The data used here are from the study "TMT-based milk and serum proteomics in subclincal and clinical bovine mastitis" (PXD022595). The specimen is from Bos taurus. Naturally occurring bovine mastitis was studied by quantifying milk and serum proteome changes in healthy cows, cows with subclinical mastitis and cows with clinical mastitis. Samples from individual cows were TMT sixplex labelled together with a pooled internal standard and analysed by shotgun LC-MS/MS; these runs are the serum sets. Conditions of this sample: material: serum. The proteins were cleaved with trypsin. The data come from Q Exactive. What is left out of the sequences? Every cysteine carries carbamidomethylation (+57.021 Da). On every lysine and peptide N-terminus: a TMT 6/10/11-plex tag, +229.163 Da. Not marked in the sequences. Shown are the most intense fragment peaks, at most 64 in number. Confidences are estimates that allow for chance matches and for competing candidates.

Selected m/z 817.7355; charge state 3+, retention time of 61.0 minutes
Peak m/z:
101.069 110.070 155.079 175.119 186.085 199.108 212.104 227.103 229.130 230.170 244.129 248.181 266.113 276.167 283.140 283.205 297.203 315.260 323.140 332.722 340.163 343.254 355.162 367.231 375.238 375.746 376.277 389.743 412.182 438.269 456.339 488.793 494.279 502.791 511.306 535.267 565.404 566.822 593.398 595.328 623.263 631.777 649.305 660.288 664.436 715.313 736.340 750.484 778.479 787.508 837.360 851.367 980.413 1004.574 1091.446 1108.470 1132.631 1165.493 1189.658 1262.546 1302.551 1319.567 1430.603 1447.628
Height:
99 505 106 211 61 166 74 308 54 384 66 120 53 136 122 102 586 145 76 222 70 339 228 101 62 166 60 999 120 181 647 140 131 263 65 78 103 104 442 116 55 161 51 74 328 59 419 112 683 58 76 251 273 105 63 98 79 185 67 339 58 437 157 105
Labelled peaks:
| m/z | ion |
|---|---|
| 175.119 | y1 |
| 276.167 | y2 |
| 375.238 | y3 |
| 535.267 | y4 |
| 649.305 | y5 |
| 736.340 | y6 |
| 851.367 | y7 |
| 980.413 | y8 |
| 1108.470 | y9 |
| 1165.493 | y10 |
| 1262.546 | y11 |
| 631.777 | y11²⁺ |
| 1319.567 | y12 |
| 660.288 | y12²⁺ |
| 1447.628 | y13 |
| 837.360 | y15²⁺ |
| 343.254 | b1 |
| 456.339 | b2 |
| 593.398 | b3 |
| 297.203 | b3²⁺ |
| 664.436 | b4 |
| 332.722 | b4²⁺ |
| 778.479 | b5 |
| 389.743 | b5²⁺ |
| 438.269 | b6²⁺ |
| 1004.574 | b7 |
| 502.791 | b7²⁺ |
| 1132.631 | b8 |
| 566.822 | b8²⁺ |
| 1189.658 | b9 |
| 595.328 | b9²⁺ |
| 1091.446 | y9-NH3 |
| 623.263 | y11-NH3²⁺ |
| 1302.551 | y12-NH3 |
| 1430.603 | y13-NH3 |
| 715.313 | y13-H2O²⁺ |
| 494.279 | b7-NH3²⁺ |
| 315.260 | a1 |
| 565.404 | a3 |
| 750.484 | a5 |
| 199.108 | internal-PE-CO |
| 212.104 | internal-NP |
| 227.103 | internal-PE |
| 283.140 | internal-ANP |
| 340.163 | internal-QGPG |
| 355.162 | internal-PEQ |
| 412.182 | internal-ANPE |
| 110.070 | H immonium |
| 230.170 | cleaved tag |
Peptide candidates:
#1 ILHANPEQGPGQEDSNCVTR, 0.99
Molecular formula: C98[13C]4H164N31[15N]O36S | Monoisotopic mass: 2450.1811 Da | Matched intensity: 89% | Backbone bonds with an ion: 19 of 19 | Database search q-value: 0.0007 | Protein: ferroxidase (CP, A0A3Q1NJB1) | Position in protein: 158-177 | Species: Bos taurus | Measured neutral mass: 2450.185 Da | Peptide ends: one end was not made by the enzyme